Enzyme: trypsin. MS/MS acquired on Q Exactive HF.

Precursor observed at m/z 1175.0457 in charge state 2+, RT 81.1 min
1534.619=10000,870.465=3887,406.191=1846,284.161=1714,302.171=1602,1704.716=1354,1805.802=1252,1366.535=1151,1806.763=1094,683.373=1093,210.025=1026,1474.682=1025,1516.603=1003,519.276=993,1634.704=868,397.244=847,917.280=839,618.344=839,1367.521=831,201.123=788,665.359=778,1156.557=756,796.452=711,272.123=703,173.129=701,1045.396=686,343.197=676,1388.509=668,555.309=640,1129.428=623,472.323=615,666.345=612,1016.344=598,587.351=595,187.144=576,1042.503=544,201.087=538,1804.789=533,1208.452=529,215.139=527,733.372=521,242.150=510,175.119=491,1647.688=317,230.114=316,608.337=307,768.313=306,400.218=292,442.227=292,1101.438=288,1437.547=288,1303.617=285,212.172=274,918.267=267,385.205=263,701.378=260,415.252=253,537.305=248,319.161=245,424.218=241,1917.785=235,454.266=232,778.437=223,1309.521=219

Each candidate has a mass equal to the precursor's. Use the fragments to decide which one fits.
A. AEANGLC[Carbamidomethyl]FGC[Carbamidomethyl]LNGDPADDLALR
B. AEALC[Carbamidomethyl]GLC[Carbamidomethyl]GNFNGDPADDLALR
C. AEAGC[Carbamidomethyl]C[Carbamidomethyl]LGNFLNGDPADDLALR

Answer: B
The number of matched b and y ions is 9 for A, 13 for B and 9 for C.

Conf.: 85%
Identified fragments:
  870.47 y8
  1474.68 y14
  1634.70 y15
  1156.56 y11
  272.12 b3
  472.32 y4
  587.35 y5
  1042.50 y10
  201.09 b2
  175.12 y1
  1647.69 b16
  1303.62 y12
  385.21 b4